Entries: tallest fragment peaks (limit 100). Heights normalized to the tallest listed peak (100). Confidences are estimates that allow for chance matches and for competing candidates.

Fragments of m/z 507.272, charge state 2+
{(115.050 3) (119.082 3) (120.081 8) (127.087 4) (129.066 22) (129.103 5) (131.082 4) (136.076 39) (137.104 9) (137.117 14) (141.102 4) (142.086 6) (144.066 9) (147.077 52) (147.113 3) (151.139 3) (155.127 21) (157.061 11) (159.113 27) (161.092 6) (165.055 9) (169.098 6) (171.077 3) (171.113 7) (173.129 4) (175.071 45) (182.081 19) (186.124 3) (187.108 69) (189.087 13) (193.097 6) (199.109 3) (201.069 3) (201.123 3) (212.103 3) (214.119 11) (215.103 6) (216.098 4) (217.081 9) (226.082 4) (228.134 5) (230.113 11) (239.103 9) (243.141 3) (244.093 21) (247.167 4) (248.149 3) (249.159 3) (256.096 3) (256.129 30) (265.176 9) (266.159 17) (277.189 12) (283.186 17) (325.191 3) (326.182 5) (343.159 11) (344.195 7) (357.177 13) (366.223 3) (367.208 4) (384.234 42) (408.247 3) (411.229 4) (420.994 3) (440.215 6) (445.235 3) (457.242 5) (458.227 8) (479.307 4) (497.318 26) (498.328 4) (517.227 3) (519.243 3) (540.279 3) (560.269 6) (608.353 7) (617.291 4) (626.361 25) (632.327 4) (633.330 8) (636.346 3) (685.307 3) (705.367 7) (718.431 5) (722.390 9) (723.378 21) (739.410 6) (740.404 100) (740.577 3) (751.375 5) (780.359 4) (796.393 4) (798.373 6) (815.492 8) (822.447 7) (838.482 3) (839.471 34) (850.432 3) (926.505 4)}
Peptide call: SSVNELTQK(+8.01)
Match confidence: 0.99
Mods: a heavy SILAC label on K9 | Molecular formula: C35[13C]6H72N10[15N]2O17 | Bond coverage: 8 of 8 | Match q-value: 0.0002
Matched peaks:
y6	740.40
int SV	187.11
a2	147.08
b2	175.07
y3	384.23
y7	839.47
b3-H2O	256.13
int SV-CO	159.11
y4	497.32
y5	626.36
y6-NH3	723.38
y1	155.13
int NE	244.09
y2-NH3	266.16
y2	283.19
y1-H2O	137.12
int NEL	357.18
int TQ	230.11
b2-H2O	157.06
int VNE	343.16
int VN	214.12
y2-H2O	265.18
y6-H2O	722.39
int NELT	458.23
y5-H2O	608.35
y7-NH3	822.45
int SV-H2O	169.10
int NE-CO	216.10
int NE-H2O	226.08
y3-NH3	367.21
y8	926.51
y4-H2O	479.31
b5	517.23
int TQ-H2O	212.10
y4 2+	249.16
int VN-CO	186.12
y3-H2O	366.22

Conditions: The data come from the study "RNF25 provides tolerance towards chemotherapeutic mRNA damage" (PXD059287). Sampled organism(s): Homo sapiens. Experimental condition: strain: HAP1; material: cells; dose: 5 µM; time: 4 hours; extract: diGly (ubiquitin remnant) peptide enrichment. The protein sample was treated with trypsin for digestion. Instrument: Q Exactive Plus; fragmentation: HCD.